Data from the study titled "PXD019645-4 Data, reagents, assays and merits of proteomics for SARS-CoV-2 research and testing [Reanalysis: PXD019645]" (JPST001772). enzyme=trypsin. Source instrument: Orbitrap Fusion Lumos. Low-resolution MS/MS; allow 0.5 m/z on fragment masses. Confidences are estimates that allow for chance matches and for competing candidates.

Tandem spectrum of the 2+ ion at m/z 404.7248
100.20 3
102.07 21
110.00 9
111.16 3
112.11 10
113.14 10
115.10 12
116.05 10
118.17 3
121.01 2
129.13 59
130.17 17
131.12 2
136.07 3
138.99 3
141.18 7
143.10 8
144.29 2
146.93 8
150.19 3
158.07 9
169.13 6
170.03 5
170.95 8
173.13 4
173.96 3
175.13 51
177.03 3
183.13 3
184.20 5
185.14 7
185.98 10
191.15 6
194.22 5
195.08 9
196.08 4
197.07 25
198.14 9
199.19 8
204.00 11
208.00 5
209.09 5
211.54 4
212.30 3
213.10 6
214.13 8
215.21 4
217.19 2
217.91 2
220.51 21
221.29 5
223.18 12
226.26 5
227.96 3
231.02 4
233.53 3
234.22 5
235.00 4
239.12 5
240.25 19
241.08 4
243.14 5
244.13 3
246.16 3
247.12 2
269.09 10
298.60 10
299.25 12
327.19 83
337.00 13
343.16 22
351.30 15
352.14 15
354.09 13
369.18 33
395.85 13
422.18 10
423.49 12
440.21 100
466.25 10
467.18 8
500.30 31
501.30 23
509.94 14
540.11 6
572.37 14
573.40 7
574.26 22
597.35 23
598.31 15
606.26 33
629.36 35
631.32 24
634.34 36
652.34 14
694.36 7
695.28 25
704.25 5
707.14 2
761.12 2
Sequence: TPQIHGR
Est. probability: 30%
Not ruled out: none found
Neutral mass: 807.435 Da
Peak annotations: 175.13 y1+; 369.18 y3+; 327.19 b3+; 440.21 b4+; 634.34 b6+; 158.07 y1-NH3+; 214.13 y2-H2O+; 352.14 y3-NH3+; 422.18 b4-H2O+; 299.25 a3+; 395.85 p-H2O++; 110.00 Imm-H